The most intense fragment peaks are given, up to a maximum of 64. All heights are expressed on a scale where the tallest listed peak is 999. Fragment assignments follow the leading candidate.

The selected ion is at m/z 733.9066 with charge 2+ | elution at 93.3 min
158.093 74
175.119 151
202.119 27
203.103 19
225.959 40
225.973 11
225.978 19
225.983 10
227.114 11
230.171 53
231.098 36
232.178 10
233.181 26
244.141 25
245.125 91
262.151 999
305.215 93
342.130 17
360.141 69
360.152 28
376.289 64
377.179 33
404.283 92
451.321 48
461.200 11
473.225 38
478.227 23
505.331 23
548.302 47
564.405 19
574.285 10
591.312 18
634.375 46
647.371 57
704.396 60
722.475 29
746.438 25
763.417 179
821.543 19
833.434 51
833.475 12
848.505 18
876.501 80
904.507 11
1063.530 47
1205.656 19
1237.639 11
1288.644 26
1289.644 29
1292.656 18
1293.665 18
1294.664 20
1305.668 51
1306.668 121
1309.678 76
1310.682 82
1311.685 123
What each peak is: y1 +R at 175.12; y2 +S at 262.15; y3 +D at 377.18; y4 +T at 478.23; y5 +L at 591.31; y6 +L at 704.40; y7 +E at 833.43; y9 +TE at 1063.53; b1 +[TMTpro]-V at 404.28; b2 +T at 505.33; b3 +E at 634.38; b4 +E at 763.42; b5 +L at 876.50; b8 +LTD at 1205.66; y1-NH3 at 158.09; y2-H2O at 244.14; y2-NH3 at 245.13; y3-NH3 at 360.15; y4-NH3 at 461.20; y5-NH3 at 574.29; a1 at 376.29; a5 at 848.51; internal-TE-CO at 203.10; internal-TE at 231.10; internal-TEE-H2O at 342.13; internal-TEE at 360.14; internal-TEEL at 473.23; cleaved tag at 305.22
Best hit: [TMTpro]-VTEELLTDSR (firm, 99%)
Chemical formula: C56[13C]7H108N14[15N]2O23
Theoretical neutral mass: 1465.7949 Da
Error: +2.6 ppm
Explained intensity: 70%
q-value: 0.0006
Protein match: Signal recognition particle subunit SRP68 (Srp68, A0A8I6G2B2)
Organism: Rattus norvegicus
Neutral mass: 1465.799 Da
Order not fixed by the main ion series: none

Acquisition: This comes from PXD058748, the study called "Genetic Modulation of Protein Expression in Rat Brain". The biological material was derived from Rattus norvegicus. Sample conditions: material: whole brain. The peptides result from digestion with trypsin. Instrument used: Orbitrap Fusion. Fragmentation used: HCD.